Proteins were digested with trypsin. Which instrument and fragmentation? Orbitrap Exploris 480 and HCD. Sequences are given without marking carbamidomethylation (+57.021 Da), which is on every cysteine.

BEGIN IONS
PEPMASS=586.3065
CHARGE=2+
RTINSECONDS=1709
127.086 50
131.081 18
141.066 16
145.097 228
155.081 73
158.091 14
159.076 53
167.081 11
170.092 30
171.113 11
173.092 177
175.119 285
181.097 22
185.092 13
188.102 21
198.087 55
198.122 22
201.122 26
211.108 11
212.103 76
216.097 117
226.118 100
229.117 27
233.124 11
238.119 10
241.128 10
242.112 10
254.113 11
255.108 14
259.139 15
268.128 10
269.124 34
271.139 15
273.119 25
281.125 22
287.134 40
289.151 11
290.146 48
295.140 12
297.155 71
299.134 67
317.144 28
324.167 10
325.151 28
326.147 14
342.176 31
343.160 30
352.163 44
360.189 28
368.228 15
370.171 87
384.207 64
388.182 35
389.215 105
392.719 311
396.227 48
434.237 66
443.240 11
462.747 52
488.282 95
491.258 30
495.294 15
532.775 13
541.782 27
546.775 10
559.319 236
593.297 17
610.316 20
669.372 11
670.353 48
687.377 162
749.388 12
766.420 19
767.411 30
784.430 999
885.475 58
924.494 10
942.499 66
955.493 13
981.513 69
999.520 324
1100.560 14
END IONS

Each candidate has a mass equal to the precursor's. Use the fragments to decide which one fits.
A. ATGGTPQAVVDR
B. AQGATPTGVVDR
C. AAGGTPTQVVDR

A (ATGGTPQAVVDR).

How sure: near certain
Assigned peaks:
int(TG-CO): 131.081
int(TG-H2O): 141.066
a2: 145.097
b2-H2O: 155.081
y1-NH3: 158.091
int(TG): 159.076
int(AV): 171.113
b2: 173.092
y1: 175.119
int(TGG-H2O): 198.087
int(PQ-CO): 198.122
b3-H2O: 212.103
int(TGG): 216.097
int(PQ): 226.118
a4: 259.139
b4-H2O: 269.124
y2-NH3: 273.119
b4: 287.134
y2: 290.146
int(PQA): 297.155
int(TGGT): 317.144
a5: 360.189
b5-H2O: 370.171
y7-NH3++: 384.207
b5: 388.182
y3: 389.215
y7++: 392.719
y8-H2O++: 434.237
y8++: 443.240
y9-H2O++: 462.747
y4: 488.282
y10-H2O++: 491.258
int(PQAVV): 495.294
y11-H2O++: 541.782
y5: 559.319
int(PQAVVD): 610.316
y6-H2O: 669.372
y6-NH3: 670.353
y6: 687.377
y7-H2O: 766.420
y7-NH3: 767.411
y7: 784.430
y8: 885.475
y9-H2O: 924.494
y9: 942.499
y10-H2O: 981.513
y10: 999.520
y11: 1100.560